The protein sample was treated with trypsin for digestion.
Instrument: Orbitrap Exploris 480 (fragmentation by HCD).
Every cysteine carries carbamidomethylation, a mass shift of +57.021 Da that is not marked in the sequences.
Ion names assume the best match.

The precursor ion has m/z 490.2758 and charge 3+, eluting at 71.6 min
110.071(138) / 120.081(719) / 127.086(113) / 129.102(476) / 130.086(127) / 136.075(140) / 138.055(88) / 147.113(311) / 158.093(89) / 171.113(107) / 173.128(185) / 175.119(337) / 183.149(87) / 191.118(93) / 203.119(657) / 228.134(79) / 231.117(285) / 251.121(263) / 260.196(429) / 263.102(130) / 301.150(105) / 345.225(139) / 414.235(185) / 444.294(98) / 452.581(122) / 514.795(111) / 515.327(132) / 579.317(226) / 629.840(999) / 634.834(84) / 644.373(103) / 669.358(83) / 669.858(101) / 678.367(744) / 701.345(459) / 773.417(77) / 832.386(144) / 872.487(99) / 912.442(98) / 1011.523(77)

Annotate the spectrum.
175.119 = y1 +R, 345.225 = y3 +VA, 444.294 = y4 +V, 515.327 = y5 +A, 644.373 = y6 +E, 773.417 = y7 +E, 872.487 = y8 +V, 514.795 = y9²⁺ +R, 579.317 = y10²⁺ +E, 629.840 = y11²⁺ +T, 678.367 = y12²⁺ +P, 452.581 = y12³⁺, 158.093 = y1-NH3, 669.358 = y12-H2O²⁺, 669.858 = y12-NH3²⁺, 183.149 = a2

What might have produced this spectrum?
LPTERVEEAVVAR (prob. 99%)